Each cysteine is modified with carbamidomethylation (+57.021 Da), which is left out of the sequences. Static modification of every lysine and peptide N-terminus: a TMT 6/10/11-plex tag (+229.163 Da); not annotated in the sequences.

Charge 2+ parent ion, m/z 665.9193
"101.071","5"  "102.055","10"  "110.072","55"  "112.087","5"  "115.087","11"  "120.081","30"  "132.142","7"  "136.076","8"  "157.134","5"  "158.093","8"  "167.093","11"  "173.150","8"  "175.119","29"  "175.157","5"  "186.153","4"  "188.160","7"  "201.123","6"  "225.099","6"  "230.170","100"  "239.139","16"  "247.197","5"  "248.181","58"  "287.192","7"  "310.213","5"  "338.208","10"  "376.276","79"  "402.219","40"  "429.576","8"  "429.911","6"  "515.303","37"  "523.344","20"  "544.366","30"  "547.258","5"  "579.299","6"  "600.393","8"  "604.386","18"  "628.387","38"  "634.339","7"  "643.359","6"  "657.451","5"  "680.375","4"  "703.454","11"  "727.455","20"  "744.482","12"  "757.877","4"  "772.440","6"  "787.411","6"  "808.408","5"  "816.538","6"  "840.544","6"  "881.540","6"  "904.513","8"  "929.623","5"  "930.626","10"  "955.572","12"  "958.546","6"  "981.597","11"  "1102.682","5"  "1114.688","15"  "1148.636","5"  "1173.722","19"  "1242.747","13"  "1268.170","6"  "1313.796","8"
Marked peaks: tag ion (230.170), y1 (376.276), b2 (402.219), b4 (628.387), b3 (515.303), b5 (727.455), y3 (604.386), b7 (955.572), y4 (703.454), a4 (600.393), b1 (287.192), b6 (840.544), y5 (816.538), y6 (929.623)
Interpretation: GDLLVLDK - 99%
Modified residues: only the fixed ones
Calculated mass: 1329.8273 Da
Mass error: -2.5 ppm
Explained intensity: 41%
Bonds covered: 7 of 7
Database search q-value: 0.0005
Residues the ladder does not order: none

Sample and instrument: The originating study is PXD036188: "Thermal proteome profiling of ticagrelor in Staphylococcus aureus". This one is from Staphylococcus aureus. Conditions of this sample: tmt mix: ticagrelor doses and temperatures (2D thermal proteome profiling). The protease here was trypsin. MS used: Q Exactive.